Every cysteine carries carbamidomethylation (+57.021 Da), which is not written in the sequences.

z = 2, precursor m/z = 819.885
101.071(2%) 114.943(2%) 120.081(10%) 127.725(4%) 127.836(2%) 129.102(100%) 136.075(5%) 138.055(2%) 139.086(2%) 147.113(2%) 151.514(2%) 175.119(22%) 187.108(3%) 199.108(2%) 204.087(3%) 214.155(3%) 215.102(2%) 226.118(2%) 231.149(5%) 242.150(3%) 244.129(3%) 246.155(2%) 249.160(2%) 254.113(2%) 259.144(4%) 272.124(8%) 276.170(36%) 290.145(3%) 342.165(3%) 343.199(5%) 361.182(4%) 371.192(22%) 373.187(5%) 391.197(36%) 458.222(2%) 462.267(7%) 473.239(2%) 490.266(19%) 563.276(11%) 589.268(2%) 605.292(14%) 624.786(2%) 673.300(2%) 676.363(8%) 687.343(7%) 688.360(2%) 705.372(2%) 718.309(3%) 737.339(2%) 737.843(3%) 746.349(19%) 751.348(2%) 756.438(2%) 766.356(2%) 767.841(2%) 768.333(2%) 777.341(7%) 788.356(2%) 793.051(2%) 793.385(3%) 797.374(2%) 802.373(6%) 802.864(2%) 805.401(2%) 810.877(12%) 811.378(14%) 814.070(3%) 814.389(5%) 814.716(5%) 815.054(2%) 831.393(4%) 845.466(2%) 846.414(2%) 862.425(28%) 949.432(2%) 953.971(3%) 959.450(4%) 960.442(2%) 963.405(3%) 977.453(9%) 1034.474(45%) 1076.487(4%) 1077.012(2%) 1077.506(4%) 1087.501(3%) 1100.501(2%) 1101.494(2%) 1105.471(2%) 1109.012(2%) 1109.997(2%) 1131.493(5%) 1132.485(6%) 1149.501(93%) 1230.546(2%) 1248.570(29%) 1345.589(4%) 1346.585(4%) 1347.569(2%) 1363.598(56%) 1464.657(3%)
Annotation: 101.071: imm. Q; 136.075: imm. Y; 175.119: y1; 246.155: y2; 249.160: a2; 259.144: b2-H2O; 361.182: y3; 589.268: y5; 718.309: y6; 810.877: parent-H2O++; 811.378: parent-H2O++ isotope; 831.393: y7; 959.450: y8; 1087.501: y9
Possible peptides:
  LYQM(+15.99)QQLENNDAR [probable]
Monoisotopic mass: 1637.7468 Da; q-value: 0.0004

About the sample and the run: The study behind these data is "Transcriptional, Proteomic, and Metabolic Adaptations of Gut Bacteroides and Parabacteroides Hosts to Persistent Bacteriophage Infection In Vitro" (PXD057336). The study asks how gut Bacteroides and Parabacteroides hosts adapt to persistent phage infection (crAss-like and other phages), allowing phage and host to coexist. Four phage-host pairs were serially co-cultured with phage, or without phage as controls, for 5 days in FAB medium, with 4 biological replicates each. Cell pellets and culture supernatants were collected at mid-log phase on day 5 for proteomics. The enzyme used for digestion was trypsin. These are HCD spectra acquired on Orbitrap Exploris 480.